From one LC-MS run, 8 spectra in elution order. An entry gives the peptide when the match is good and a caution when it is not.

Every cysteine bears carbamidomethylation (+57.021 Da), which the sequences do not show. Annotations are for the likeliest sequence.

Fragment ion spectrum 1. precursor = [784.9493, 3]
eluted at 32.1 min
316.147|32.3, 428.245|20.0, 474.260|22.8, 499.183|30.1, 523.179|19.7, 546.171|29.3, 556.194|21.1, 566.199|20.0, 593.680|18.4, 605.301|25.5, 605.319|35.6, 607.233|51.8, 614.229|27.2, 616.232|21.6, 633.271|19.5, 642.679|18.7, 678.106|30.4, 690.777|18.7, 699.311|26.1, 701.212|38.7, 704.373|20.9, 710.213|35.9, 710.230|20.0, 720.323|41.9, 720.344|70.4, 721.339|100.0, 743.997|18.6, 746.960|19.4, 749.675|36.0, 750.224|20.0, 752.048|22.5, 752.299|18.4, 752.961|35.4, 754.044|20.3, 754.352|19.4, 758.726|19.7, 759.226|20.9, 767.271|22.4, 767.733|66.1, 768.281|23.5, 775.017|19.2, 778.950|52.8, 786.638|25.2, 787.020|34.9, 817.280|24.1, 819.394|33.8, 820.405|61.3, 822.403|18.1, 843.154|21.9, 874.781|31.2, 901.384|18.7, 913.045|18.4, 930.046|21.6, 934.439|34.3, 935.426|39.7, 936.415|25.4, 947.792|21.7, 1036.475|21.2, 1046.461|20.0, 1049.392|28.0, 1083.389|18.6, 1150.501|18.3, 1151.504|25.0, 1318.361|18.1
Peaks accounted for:
316.147  internal-TDV
474.260  y4
593.680  b10-NH3^2+
605.301  y5
614.229  b5-H2O
633.271  y11^2+
690.777  y12^2+
701.212  b12-H2O^2+
710.230  b12^2+
720.344  y6
752.299  precursor-H3PO4^3+
758.726  b13-H2O^2+
759.226  b13-NH3^2+
767.733  b13^2+
768.281  b14-H3PO4^2+
778.950  precursor-H2O^3+
817.280  b14^2+
819.394  y7
874.781  b15^2+
934.439  y8
1150.501  y10
1151.504  y10 iso1
Best candidate: EEGRCS[Phospho]SSDDDTDVDMEGLR - about even, 45%; EEGRCSS[Phospho]SDDDTDVDMEGLR - less likely, 25%; EEGRCSSS[Phospho]DDDTDVDMEGLR - less likely, 20%
These differ only in where the modification sits.
Source protein: Pre-B-cell leukemia transcription factor-interacting protein 1 (PBXIP1, Q96AQ6)

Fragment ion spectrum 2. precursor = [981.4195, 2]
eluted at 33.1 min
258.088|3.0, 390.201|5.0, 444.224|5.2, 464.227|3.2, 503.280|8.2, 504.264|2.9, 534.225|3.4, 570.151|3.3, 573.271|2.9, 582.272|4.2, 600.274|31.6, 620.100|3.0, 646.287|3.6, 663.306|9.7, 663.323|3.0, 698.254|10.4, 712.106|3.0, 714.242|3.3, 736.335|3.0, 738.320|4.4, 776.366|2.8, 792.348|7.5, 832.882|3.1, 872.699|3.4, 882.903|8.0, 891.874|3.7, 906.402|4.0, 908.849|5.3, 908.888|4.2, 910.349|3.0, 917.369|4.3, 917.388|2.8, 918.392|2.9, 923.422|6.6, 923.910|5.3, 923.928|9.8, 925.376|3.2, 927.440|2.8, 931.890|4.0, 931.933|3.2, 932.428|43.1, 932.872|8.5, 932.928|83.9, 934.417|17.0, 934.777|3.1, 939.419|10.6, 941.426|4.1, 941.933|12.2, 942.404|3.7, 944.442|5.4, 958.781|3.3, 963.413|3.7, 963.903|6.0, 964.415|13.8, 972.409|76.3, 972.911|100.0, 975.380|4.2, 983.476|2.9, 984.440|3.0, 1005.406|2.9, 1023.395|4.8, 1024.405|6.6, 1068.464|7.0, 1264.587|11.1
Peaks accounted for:
390.201  y3
444.224  b4
503.280  y4
600.274  b6-H3PO4
646.287  y5-NH3
663.306  y5
698.254  b6
792.348  y6
932.428  precursor-H3PO4^2+
932.928  precursor-H3PO4^2+ iso1
939.419  y7
972.409  precursor-H2O^2+
972.911  precursor-NH3^2+
1005.406  b9-H2O
1023.395  b9
1068.464  y8
1264.587  y10
Best candidate: EASRSS[Phospho]PVEFECINEK - more likely than not, 70%; EASRS[Phospho]SPVEFECINEK - less likely, 20%; EAS[Phospho]RSSPVEFECINEK - less likely, 5%
These differ only in where the modification sits.
Source protein: Copine-3 (CPNE3, O75131)

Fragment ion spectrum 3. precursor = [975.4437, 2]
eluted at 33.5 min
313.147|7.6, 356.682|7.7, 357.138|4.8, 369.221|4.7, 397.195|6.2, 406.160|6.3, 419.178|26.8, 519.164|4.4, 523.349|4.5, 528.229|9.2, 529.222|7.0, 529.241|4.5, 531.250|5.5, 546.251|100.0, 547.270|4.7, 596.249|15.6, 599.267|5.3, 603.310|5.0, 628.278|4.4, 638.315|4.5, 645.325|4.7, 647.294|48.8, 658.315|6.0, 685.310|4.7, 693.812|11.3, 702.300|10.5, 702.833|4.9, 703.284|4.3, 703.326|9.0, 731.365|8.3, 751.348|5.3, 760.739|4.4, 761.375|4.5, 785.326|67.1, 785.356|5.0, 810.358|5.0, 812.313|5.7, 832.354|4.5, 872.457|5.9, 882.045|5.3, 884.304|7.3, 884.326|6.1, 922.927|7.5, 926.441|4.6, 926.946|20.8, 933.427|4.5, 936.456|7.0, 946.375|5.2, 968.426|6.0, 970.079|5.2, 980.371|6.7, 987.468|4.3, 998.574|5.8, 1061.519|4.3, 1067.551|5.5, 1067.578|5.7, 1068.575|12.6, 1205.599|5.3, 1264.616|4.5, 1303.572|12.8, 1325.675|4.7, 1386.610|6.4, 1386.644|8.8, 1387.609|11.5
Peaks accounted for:
419.178  b4
529.222  y6-NH3
546.251  y6
603.310  b12-H3PO4^2+
647.294  y7
693.812  b13-H2O^2+
702.300  b7
702.833  b13^2+
751.348  b14^2+
785.326  b8-H3PO4
922.927  b18^2+
926.441  precursor-H3PO4^2+
980.371  b9
1067.578  y11
1205.599  b12-H3PO4
1303.572  b12
1386.610  b13-H2O
Best candidate: SGHHPGET[Phospho]PPLITPGSAQS - highly likely, 90%
Modifications: phosphorylation on T8
Cleavages seen: 8 of 18
Source protein: FXYD domain-containing ion transport regulator 3 (FXYD3, Q14802)

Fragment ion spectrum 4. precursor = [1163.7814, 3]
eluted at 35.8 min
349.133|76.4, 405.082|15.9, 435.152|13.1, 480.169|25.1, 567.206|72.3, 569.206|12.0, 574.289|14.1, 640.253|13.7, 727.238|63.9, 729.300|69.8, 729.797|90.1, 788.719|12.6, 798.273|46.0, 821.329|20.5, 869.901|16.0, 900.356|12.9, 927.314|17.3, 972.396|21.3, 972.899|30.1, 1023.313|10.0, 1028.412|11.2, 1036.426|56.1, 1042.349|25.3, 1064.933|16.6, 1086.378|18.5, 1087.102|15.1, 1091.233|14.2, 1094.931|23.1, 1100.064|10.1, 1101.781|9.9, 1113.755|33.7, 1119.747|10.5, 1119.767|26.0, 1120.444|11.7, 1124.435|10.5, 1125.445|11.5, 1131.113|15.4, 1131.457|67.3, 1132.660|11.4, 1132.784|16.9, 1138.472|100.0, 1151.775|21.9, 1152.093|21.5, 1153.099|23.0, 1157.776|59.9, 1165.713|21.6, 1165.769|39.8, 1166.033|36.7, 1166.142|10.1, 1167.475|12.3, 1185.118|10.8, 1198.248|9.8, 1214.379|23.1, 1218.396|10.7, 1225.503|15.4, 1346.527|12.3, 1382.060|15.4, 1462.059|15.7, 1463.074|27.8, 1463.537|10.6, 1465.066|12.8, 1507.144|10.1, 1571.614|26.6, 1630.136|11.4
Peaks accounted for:
349.133  y3
435.152  internal-SMDT
480.169  y4
567.206  y5
727.238  y6
729.300  b15^2+
729.797  b15^2+ iso1
798.273  y7
821.329  b17^2+
927.314  y8
972.396  b20^2+
972.899  b20^2+ iso1
1036.426  b21^2+
1042.349  y9
1064.933  b22^2+
1086.378  b11
1094.931  y20^2+
1131.113  precursor-H3PO4^3+
1138.472  b23^2+
1157.776  precursor-H2O^3+
1214.379  y11
1346.527  b27^2+
1382.060  b28^2+
1462.059  b29^2+
1630.136  b33-H3PO4^2+
Best candidate: T[Phospho]PSLSSSGSSDGGTRPSSSQQGFGDDEACSMDTN - about even, 60%; TPSLS[Phospho]SSGSSDGGTRPSSSQQGFGDDEACSMDTN - less likely, 10%; TPSLSS[Phospho]SGSSDGGTRPSSSQQGFGDDEACSMDTN - less likely, 5%; TPS[Phospho]LSSSGSSDGGTRPSSSQQGFGDDEACSMDTN - less likely, 5%; something unlisted - less likely, 20%
These differ only in where the modification sits.

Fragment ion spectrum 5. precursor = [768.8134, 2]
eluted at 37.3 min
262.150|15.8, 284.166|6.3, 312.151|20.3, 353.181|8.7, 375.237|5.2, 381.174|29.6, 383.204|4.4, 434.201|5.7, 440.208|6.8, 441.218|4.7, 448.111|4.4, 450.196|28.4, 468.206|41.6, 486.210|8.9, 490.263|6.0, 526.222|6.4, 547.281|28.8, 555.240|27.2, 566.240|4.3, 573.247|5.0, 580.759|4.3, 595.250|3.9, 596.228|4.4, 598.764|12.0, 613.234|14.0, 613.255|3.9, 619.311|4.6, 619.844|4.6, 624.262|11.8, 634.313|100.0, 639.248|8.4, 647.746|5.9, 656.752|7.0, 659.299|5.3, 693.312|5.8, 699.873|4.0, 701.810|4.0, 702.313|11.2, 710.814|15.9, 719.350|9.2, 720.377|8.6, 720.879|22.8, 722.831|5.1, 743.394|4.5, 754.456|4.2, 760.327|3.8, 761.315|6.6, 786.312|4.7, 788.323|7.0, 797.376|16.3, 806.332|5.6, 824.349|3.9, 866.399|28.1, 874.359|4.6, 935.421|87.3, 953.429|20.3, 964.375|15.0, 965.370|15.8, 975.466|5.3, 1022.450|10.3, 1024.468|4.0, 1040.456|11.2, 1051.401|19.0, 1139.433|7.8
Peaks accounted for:
262.150  y2
312.151  b3
375.237  y3
381.174  b4-H2O
468.206  b5-H2O
490.263  y4
547.281  y5
555.240  b6-H2O
573.247  b6
613.234  y11^2+
634.313  y6
647.746  y12-H2O^2+
656.752  y12^2+
797.376  y7
866.399  y8-H3PO4
953.429  y9-H3PO4
964.375  y8
965.370  y8 iso1
1040.456  y10-H3PO4
1051.401  y9
Best candidate: [Gln->pyro-Glu]-QLSSSSS[Phospho]YSGDISR - almost certain, 99%
Modifications: cyclisation to pyroglutamate on the N-terminus and phosphorylation on S7
Cleavages seen: 10 of 13
Source protein: Multidrug resistance-associated protein 1 (ABCC1, P33527)

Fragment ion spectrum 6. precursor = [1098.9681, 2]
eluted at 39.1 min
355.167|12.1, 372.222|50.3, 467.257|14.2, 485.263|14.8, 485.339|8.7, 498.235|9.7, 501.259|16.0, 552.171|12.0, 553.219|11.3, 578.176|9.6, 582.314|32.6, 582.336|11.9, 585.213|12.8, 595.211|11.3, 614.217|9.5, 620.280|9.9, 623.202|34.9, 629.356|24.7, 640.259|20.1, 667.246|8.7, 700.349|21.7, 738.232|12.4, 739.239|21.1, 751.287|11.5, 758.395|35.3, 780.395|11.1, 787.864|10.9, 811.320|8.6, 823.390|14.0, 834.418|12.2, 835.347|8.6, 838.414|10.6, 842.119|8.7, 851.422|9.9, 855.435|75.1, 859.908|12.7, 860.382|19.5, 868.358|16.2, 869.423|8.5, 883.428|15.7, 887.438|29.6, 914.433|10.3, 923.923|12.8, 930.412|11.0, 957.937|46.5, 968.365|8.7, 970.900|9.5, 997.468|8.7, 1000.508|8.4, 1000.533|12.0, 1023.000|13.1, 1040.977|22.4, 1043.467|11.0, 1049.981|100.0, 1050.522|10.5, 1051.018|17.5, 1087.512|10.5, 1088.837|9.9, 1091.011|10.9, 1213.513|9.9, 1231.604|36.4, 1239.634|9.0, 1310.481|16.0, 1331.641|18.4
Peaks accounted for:
372.222  y3
501.259  y4
552.171  b5
595.211  a6
623.202  b6
629.356  y5
640.259  b7-H3PO4
738.232  b7
758.395  y6
787.864  y13^2+
823.390  y14^2+
868.358  b9-H3PO4
869.423  y7-H2O
887.438  y7
914.433  y16-H2O^2+
957.937  y17-H3PO4^2+
1000.533  y8
1049.981  precursor-H3PO4^2+
1231.604  y10
1310.481  b12
Best candidate: SPS[Phospho]EAADEVCALEEKEPQK - more likely than not, 70%; S[Phospho]PSEAADEVCALEEKEPQK - less likely, 25%
These differ only in where the modification sits.
Source protein: Ran-binding protein 3 (RANBP3, Q9H6Z4)

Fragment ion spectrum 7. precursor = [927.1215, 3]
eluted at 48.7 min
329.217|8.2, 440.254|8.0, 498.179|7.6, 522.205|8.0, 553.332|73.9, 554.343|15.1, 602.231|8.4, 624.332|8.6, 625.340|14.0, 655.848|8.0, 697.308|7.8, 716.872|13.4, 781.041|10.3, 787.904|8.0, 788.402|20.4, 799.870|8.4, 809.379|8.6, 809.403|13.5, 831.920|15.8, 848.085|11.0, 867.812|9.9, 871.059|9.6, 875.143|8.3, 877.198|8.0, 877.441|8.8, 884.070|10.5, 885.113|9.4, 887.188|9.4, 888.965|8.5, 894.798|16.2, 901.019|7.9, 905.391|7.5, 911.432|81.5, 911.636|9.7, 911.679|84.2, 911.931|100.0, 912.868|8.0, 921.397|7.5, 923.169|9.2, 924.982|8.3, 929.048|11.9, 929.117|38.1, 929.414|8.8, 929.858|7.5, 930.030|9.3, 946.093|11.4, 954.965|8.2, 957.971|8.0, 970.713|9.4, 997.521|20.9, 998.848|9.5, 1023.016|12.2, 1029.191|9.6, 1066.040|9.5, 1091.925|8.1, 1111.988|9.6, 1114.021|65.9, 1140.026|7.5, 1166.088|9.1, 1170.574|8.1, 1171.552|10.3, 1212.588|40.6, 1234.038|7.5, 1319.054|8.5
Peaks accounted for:
440.254  b5
553.332  b6
624.332  y6
799.870  y15^2+
954.965  b19-H2O^2+
1114.021  y21^2+
1170.574  y22^2+
Best candidate: APASLLPPAPEHSPPSS[Phospho]PLTQPPEGPK - less likely, 25%; APASLLPPAPEHSPPSSPLT[Phospho]QPPEGPK - less likely, 15%; APASLLPPAPEHS[Phospho]PPSSPLTQPPEGPK - less likely, 10%; APASLLPPAPEHSPPS[Phospho]SPLTQPPEGPK - less likely, 10%; something unlisted - about even, 40%
These differ only in where the modification sits.

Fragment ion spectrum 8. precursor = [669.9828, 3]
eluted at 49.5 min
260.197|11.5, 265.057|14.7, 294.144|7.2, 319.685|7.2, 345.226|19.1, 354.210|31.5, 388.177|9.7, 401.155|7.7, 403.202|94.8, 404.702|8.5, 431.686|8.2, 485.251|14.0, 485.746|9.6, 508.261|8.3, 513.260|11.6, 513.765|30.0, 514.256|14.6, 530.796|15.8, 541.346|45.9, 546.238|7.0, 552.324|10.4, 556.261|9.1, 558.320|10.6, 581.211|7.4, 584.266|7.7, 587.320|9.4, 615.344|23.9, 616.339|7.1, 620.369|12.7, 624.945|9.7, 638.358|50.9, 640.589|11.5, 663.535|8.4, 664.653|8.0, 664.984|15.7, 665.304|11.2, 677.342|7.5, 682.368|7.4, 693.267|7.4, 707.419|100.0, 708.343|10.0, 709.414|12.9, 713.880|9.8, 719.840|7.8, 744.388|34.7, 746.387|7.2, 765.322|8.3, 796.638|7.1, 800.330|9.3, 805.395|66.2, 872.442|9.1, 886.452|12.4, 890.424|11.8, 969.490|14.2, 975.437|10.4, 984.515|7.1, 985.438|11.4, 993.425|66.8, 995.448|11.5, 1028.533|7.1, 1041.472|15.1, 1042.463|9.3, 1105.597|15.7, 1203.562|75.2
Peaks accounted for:
265.057  internal-S[Phospho]P
345.226  y3
354.210  y7-H3PO4^2+
403.202  y7^2+
541.346  y5
707.419  y7-H3PO4
708.343  y6
805.395  y7
890.424  y16^2+
993.425  b9
1105.597  b11-H3PO4
1203.562  b11
Best candidate: DLSTS[Phospho]PKPSPIPS[Phospho]PVLGR - about even, 60%; DLS[Phospho]TSPKPSPIPS[Phospho]PVLGR - less likely, 15%; DLSTSPKPS[Phospho]PIPS[Phospho]PVLGR - less likely, 10%; DLST[Phospho]SPKPSPIPS[Phospho]PVLGR - less likely, 5%
These differ only in where the modification sits.
Source protein: EH domain-binding protein 1 (EHBP1, Q8NDI1)

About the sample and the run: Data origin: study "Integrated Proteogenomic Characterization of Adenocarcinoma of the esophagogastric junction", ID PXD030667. Organism: Homo sapiens. The peptides result from digestion with trypsin. The measurements were made on autoflex.